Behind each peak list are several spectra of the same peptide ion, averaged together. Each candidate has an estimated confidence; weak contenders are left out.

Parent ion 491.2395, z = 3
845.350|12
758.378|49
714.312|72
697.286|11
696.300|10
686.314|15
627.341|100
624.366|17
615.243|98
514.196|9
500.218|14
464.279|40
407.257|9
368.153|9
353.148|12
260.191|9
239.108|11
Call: THNFDVMYGFLK, 99%
Calculated monoisotopic mass: 1470.6966 Da
Explained intensity: 97%
Cleavages seen: 9 of 11
Residues whose order the peaks leave open: T1-H2, L11-K12
Peaks accounted for: 627.341 [y5], 615.243 [b5], 714.312 [b6], 758.378 [y6], 464.279 [y4], 686.314 [a6], 500.218 [b4], 845.350 [b7], 353.148 [b3], 697.286 [b6-NH3], 239.108 [b2], 696.300 [b6-H2O], 407.257 [y3], 368.153 [internal-YGF], 260.191 [y2], 514.196 [internal-HNFD]

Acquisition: The specimen is from Zea mays. The method of fragmentation was CID.